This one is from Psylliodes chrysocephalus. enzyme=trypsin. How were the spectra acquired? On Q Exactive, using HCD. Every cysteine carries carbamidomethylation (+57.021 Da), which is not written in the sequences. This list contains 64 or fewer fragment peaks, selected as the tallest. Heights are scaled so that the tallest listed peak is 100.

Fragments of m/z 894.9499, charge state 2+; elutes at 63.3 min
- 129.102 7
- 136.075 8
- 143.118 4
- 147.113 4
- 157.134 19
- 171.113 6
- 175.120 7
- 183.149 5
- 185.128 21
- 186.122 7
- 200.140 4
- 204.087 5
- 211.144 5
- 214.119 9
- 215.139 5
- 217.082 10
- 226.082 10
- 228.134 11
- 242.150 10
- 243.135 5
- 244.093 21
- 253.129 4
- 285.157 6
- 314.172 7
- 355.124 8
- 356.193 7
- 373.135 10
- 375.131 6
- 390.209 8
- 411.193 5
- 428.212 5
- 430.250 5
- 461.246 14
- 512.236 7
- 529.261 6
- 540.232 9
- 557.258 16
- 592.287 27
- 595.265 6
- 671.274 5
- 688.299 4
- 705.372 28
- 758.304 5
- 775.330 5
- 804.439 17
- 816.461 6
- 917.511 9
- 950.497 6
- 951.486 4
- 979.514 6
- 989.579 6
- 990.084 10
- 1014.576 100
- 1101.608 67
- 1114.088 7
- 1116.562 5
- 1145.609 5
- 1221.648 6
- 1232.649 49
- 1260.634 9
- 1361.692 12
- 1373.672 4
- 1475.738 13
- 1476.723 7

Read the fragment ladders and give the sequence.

The precursor m/z of 894.9499 at charge 2+ translates to a neutral mass of 1787.885 Da.

Stepping through the y ions from the C-terminus, beginning from water plus a proton (19.018):
y1 175.120: +156.102 = R
y3 390.209: +215.089 = possibly N + T, or Q + S
y4 461.246: +71.037 = A
y5 592.287: +131.041 = M
y6 705.372: +113.085 = L/I
y7 804.439: +99.067 = V
y9 1014.576: +210.137 = possibly L/I + P
y10 1101.608: +87.032 = S
y11 1232.649: +131.041 = M
y12 1361.692: +129.043 = E
y13 1475.738: +114.046 = N
Delta mass, final y ion to intact peptide (MH+): 313.15 = unidentified residues

The b series is read from the N-terminus and starts from a proton (1.007):
b2 185.128: +184.121 = possibly A + L/I
b3 314.172: +129.044 = E
b4 428.212: +114.040 = N
b5 557.258: +129.046 = E
b6 688.299: +131.041 = M
b7 775.330: +87.031 = S

Reading, N- to C-terminus: [gap 184.121]ENEMS[gap 210.137]VLMA[gap 215.089]R (unresolved stretches are given as masses). L = Leu or Ile.

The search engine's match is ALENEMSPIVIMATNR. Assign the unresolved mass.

184.121 = AL (calculated 184.121)
210.137 = PI (calculated 210.137)
215.089 = TN (calculated 215.091)
The peptide's calculated mass is 1787.891 Da.

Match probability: 0.99
Identified fragments: 157.134 a2, 175.120 y1, 183.149 int(PI-CO), 185.128 b2, 211.144 int(PI), 215.139 int(LE-CO), 226.082 int(EN-H2O), 243.135 int(LE), 244.093 int(EN), 314.172 b3, 355.124 int(ENE-H2O), 373.135 int(ENE), 375.131 int(NEM), 390.209 y3, 428.212 b4, 461.246 y4, 529.261 a5, 540.232 b5-NH3, 557.258 b5, 592.287 y5, 671.274 b6-NH3, 688.299 b6, 705.372 y6, 758.304 b7-NH3, 775.330 b7, 804.439 y7, 1014.576 y9, 1101.608 y10, 1232.649 y11, 1361.692 y12, 1475.738 y13